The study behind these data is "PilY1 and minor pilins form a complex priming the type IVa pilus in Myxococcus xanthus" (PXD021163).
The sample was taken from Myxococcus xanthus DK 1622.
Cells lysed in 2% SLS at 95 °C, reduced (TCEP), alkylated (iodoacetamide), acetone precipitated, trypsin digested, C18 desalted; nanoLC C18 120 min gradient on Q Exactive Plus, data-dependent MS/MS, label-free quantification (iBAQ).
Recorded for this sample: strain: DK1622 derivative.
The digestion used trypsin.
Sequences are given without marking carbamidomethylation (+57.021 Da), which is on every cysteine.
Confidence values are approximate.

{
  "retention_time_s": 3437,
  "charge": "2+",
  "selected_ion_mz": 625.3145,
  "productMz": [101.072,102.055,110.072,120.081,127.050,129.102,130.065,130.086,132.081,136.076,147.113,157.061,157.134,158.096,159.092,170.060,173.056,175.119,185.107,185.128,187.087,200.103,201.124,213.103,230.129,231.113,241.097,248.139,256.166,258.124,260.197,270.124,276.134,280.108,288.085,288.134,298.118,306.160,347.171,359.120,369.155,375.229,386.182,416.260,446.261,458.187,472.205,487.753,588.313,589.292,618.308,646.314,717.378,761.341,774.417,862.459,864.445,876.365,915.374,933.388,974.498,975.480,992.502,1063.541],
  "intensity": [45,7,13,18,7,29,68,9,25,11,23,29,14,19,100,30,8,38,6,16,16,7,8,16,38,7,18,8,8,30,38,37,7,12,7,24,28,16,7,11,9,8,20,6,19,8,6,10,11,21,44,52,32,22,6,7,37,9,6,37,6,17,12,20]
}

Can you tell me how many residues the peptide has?
It has 11 residues.

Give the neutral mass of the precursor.
Neutral mass = 2 × (m/z − 1.00728) = 1248.614 Da.

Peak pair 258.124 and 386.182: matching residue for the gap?
The gap is 128.058, which matches glutamine (Q), residue mass 128.059.

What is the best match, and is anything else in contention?
WAQFVGDADLK
Probability correct: 0.99

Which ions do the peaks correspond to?
159.09 imm(W), 101.07 imm(Q), 618.31 y6, 260.20 y2, 230.13 a2, 864.45 y8, 717.38 y7, 258.12 b2, 129.10 y1-H2O, 147.11 y1, 386.18 b3, 1063.54 y10, 446.26 y4, 120.08 imm(F), 975.48 y9-NH3, 992.50 y9, 359.12 int GDAD, 487.75 y9-H2O(2+), 369.16 b3-NH3, 130.09 y1-NH3, 347.17 int AQF, 974.50 y9-H2O

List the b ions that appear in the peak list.
b2 and b3.

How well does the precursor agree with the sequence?
Calculated m/z 625.3142 implies an error of +0.4 ppm.

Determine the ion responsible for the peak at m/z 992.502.
m/z 992.502 represents y9, namely the last 9 residues (QFVGDADLK), charge 1+.